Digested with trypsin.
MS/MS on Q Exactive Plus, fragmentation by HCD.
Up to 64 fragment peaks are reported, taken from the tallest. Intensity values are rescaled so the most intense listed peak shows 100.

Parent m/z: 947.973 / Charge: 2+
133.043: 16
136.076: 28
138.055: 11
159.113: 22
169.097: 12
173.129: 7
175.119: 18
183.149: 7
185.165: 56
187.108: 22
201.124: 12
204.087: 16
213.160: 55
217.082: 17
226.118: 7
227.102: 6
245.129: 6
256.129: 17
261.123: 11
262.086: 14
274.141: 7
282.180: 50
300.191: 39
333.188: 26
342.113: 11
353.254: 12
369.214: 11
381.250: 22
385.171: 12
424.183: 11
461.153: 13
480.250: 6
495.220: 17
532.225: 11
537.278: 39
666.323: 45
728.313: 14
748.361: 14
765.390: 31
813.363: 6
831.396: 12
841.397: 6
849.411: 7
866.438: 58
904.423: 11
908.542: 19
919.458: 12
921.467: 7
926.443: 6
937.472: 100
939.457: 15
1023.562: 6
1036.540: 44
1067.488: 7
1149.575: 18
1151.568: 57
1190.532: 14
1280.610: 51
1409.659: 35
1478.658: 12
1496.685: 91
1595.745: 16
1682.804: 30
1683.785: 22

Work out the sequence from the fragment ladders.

The precursor appears at m/z 947.973 with charge 2+; its neutral mass is 1893.931 Da.

y ions, from the C-terminus, starting at water plus a proton (19.018):
y1 175.119: +156.101 = R
y3 333.188: +158.069 = a gap (could be A + S, or G + T, in either order)
y5 537.278: +204.090 = a gap (could be F + G, in either order)
y6 666.323: +129.045 = E
y7 765.390: +99.067 = V
y8 866.438: +101.048 = T
y9 937.472: +71.034 = A
y10 1036.540: +99.068 = V
y11 1151.568: +115.028 = D
y12 1280.610: +129.042 = E
y13 1409.659: +129.049 = E
y14 1496.685: +87.026 = S
y15 1595.745: +99.060 = V
From the last y ion to the whole peptide (MH+): 299.19 = a stretch of undetermined residues

b series, N-terminal residue first, counted from a proton (1.007):
b2 213.160: +212.153 = a gap (could be L/I + V, in either order)
b3 300.191: +87.031 = S

What the steps support is <gap 212.153>SVSEEDVATVE<gap 204.090><gap 158.069>R; they leave the rest open.

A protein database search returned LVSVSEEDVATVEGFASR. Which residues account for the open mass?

The gap of 212.153 is LV, calculated 212.152.
The gap of 204.090 is GF, calculated 204.090.
The gap of 158.069 is AS, calculated 158.069.
The peptide's calculated mass is 1893.932 Da.

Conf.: 99%
Fragment assignments:
  159.11 int. VS-CO
  169.10 int. VS-H2O
  173.13 int. TV-CO
  175.12 y_1
  185.17 a_2
  187.11 int. VS
  201.12 int. TV
  213.16 b_2
  217.08 int. SE
  256.13 int. SVS-H2O
  274.14 int. SVS
  282.18 b_3-H2O
  300.19 b_3
  333.19 y_3
  381.25 b_4-H2O
  461.15 int. SEED
  537.28 y_5
  666.32 y_6
  748.36 y_7-NH3
  765.39 y_7
  841.40 b_8-H2O
  849.41 y_8-NH3
  866.44 y_8
  919.46 y_9-H2O
  937.47 y_9
  939.46 parent-NH3++
  1036.54 y_10
  1151.57 y_11
  1280.61 y_12
  1409.66 y_13
  1496.69 y_14
  1595.75 y_15